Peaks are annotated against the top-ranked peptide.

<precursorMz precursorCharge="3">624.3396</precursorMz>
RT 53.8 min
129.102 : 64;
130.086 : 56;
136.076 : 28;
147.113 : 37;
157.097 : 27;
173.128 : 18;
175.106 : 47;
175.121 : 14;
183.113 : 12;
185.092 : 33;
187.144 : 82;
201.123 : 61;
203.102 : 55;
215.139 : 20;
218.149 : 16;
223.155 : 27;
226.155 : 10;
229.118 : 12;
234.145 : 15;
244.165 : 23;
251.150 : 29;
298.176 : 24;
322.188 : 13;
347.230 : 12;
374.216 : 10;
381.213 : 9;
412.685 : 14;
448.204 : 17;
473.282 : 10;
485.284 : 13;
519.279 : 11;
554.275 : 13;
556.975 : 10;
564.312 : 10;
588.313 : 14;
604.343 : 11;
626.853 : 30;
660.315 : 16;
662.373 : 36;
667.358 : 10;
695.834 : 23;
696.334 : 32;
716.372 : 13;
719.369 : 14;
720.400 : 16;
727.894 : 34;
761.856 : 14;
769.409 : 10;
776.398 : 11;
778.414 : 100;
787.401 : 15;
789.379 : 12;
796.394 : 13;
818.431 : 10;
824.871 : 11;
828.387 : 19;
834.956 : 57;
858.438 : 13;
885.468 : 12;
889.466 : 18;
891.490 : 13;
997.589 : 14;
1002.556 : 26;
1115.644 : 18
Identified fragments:
ion	m/z
y14²⁺	778.414
internal TI-CO	187.144
y1-H2O	129.102
internal LS	201.123
y15²⁺	834.956
y1-NH3	130.086
b2	203.102
a2	175.106
y1	147.113
y12²⁺	662.373
y13²⁺	727.894
b2-H2O	185.092
y11²⁺	626.853
internal HL	251.150
internal HL-CO	223.155
y9	1002.556
b3-H2O	298.176
internal TI	215.139
internal LS-CO	173.128
y10	1115.644
y8	889.466
y2	234.145
y13-NH3²⁺	719.369
internal AHL	322.188
y3	347.230
internal DL	229.118
internal LS-H2O	183.113
y14³⁺	519.279
y15³⁺	556.975
y7	818.431
y14-H2O²⁺	769.409
Possible sequences: {"TTITMAHLLAAREDLSK": "confident"}
Modifications: none
Molecular formula: C80H139N23O26S
Error: -0.7 ppm
Matched intensity: 67%
Backbone bonds with an ion: 12 of 16
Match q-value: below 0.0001
Source protein: Protein FAM98B (FAM98B, Q52LJ0)
Position in protein: 264-280
Species: Homo sapiens
Order not fixed by the main ion series: A11-D14

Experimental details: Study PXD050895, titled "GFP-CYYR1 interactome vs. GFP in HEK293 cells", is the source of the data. Sample origin: Homo sapiens. The sample: strain: HEK293; material: cell lysate; extract: GFP-Trap affinity pull-down. Protein cleavage by trypsin. The mass spectrometer used was Q Exactive HF-X, with HCD as the fragmentation method.